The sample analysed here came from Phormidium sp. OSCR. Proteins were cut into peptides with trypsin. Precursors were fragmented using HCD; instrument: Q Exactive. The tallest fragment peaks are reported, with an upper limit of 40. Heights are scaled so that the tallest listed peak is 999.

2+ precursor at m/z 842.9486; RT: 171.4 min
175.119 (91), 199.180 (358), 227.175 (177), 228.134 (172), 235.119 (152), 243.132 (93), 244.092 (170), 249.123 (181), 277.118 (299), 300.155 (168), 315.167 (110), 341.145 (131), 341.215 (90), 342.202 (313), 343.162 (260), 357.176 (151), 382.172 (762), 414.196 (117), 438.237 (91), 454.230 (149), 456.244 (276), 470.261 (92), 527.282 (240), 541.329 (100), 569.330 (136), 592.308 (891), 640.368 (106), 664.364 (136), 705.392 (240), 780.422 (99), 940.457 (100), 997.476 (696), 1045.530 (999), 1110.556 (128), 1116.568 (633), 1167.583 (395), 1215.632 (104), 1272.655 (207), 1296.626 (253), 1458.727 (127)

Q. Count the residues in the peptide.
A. The peptide has 16 residues.

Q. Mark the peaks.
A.
| m/z | ion |
|---|---|
| 1045.530 | y9+ |
| 592.308 | y5+ |
| 382.172 | y3+ |
| 1116.568 | y10+ |
| 199.180 | a2+ |
| 342.202 | b3+ |
| 343.162 | internal DAGV |
| 705.392 | y6+ |
| 1272.655 | y12+ |
| 227.175 | b2+ |
| 228.134 | internal AGV |
| 244.092 | internal QD |
| 300.155 | internal LDA |
| 235.119 | internal PH |
| 357.176 | internal QDI |
| 454.230 | internal PQDI |
| 569.330 | b6+ |
| 664.364 | internal PQDIPL |
| 341.145 | internal PQD |
| 1458.727 | y14+ |
| 640.368 | b7+ |
| 1215.632 | y11+ |
| 470.261 | b5+ |

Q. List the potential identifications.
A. LLDAGVAPQDIPLPHE
Match probability: 0.99